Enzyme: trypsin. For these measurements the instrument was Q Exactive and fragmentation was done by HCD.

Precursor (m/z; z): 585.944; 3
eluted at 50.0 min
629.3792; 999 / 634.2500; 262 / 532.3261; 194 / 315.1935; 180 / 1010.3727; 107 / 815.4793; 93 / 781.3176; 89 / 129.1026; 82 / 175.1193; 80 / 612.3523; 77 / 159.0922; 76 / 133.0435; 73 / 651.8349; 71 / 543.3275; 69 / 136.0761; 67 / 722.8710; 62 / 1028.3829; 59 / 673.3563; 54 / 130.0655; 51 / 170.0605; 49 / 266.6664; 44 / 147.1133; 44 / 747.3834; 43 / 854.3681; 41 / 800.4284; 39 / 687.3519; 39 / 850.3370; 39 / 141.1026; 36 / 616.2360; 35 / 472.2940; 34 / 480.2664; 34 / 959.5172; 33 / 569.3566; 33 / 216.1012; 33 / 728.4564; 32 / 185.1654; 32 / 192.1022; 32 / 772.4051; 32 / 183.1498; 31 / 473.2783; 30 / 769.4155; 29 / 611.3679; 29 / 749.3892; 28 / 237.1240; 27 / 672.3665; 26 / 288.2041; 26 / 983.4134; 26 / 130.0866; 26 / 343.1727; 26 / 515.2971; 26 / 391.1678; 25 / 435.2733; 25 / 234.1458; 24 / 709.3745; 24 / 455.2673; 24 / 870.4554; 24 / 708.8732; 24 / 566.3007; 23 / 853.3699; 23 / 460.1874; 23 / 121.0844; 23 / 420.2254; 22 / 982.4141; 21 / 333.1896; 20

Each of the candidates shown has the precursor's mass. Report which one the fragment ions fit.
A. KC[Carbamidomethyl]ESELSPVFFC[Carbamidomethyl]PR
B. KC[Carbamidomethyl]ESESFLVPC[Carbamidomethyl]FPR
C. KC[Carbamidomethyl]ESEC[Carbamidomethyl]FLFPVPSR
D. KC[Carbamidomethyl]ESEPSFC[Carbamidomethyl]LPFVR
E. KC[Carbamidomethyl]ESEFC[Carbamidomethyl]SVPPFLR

E, KC[Carbamidomethyl]ESEFC[Carbamidomethyl]SVPPFLR.

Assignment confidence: very high, 99%
Explained peaks:
mz,ion
133.0435,imm(C(cam))
175.1193,y1
266.6664,y4^2
288.2041,y2
315.1935,y5^2
391.1678,b6^2
435.2733,y3
455.2673,internal-PPFL
515.2971,y4-NH3
532.3261,y4
612.3523,y5-NH3
616.2360,b5-H2O
629.3792,y5
634.2500,b5
781.3176,b6
815.4793,y7
1010.3727,b8-H2O
1028.3829,b8